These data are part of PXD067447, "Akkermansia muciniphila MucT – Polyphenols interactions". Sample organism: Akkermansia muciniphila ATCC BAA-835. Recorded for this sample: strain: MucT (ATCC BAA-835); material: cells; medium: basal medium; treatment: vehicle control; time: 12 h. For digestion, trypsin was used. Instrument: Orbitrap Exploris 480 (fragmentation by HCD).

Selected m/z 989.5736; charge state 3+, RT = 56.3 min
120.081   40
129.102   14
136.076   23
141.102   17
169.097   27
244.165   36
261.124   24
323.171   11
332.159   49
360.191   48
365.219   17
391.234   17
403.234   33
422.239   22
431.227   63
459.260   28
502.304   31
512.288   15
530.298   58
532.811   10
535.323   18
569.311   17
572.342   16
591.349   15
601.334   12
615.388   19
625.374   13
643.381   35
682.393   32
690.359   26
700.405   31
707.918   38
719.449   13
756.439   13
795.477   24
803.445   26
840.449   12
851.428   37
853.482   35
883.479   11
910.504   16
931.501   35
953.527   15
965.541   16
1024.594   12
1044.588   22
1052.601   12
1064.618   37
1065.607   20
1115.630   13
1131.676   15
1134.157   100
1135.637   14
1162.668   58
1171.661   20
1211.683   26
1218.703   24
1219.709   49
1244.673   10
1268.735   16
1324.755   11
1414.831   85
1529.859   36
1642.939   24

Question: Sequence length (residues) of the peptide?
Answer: The peptide has 28 residues.

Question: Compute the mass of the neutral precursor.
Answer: Neutral mass: 2965.699 Da; formula: (m/z − 1.00728) × 3.

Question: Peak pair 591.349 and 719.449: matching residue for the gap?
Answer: The spacing comes out at 128.100. That corresponds to lysine (K), residue mass 128.095.

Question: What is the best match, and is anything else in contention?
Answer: APYVVLGPPAVFIIDPVSGELIKSLFPK (near certain)

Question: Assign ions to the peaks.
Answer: 120.081 is immonium F, 129.102 is y1-H2O, 136.076 is immonium Y, 141.102 is a2, 169.097 is b2, 244.165 is y2, 261.124 is int. PY, 323.171 is int. GPPA, 332.159 is b3, 360.191 is int. PYV, 365.219 is int. LGPP, 391.234 is y3, 403.234 is a4, 431.227 is b4, 459.260 is int. PYVV, 502.304 is a5, 512.288 is b5-H2O, 530.298 is b5, 572.342 is int. PYVVL, 591.349 is y5, 615.388 is a6, 625.374 is b6-H2O, 643.381 is b6, 682.393 is b7-H2O, 700.405 is b7, 707.918 is y13++, 719.449 is y6, 965.541 is b10, 1064.618 is b11, 1131.676 is y10, 1134.157 is y21++, 1162.668 is y22++, 1211.683 is b12, 1218.703 is y11, 1268.735 is y24++, 1324.755 is b13, 1414.831 is y13, 1529.859 is y14, 1642.939 is y15

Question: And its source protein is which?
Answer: Thioredoxin family protein (Amuc_0852, B2UQF0), residues 137 to 164.